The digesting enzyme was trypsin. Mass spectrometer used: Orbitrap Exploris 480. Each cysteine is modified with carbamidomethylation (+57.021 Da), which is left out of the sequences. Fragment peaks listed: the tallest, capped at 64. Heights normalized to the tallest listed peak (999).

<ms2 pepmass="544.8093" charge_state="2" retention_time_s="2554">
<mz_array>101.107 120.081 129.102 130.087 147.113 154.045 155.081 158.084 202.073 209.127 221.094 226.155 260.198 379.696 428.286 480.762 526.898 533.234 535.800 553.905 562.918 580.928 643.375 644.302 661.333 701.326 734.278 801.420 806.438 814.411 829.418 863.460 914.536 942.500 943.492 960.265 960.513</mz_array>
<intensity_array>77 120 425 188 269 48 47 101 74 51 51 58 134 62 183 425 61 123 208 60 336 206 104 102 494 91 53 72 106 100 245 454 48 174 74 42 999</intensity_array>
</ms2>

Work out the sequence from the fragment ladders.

In neutral form, the 2+ precursor at m/z 544.8093 has a mass of 1087.604 Da.

Take water plus a proton (19.018) as the start and read the y series from the C-terminus:
y1 147.113: +128.095 = K
y2 260.198: +113.085 = L/I
y4 428.286: +168.088 = a gap (could be A + P, in either order)
y6 643.375: +215.089 = a gap (could be N + T, or Q + S, in either order)
y7 806.438: +163.063 = Y
y8 863.460: +57.022 = G
y9 960.513: +97.053 = P
How far from the last y ion to MH+? 128.10 = K

b ladder as read from the N-terminus, with a proton (1.007) as the base:
b2 226.155: +225.148 = a gap (could be K + P, in either order)
b? 661.333: +435.178 = an unread stretch
b? 829.418: +168.085 = a gap (could be A + P, in either order)
b? 942.500: +113.082 = L/I
How far from the last b ion to MH+ minus water? 128.10 = K

Putting the steps together: KPGY(215.089 Da)(168.085 Da)LK. This is not a full sequence. I and L are not distinguished.

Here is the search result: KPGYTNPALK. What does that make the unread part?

- TN: calculated 215.091, observed 215.089
- PA: calculated 168.090, observed 168.085
The whole peptide comes to 1087.603 Da, against 1087.604 measured.

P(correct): 0.99
Fragment annotation:
ion	m/z
a1	101.107
y1-H2O	129.102
y1-NH3	130.087
y1	147.113
int. PG	155.081
b2-NH3	209.127
int. GY	221.094
b2	226.155
y2	260.198
b7++	379.696
y4	428.286
y9++	480.762
int. PGYTN	533.234
precursor-H2O++	535.800
y6	643.375
b6-NH3	644.302
b6	661.333
a8	801.420
y7	806.438
b8	829.418
y8	863.460
b9	942.500
y9-NH3	943.492
y9	960.513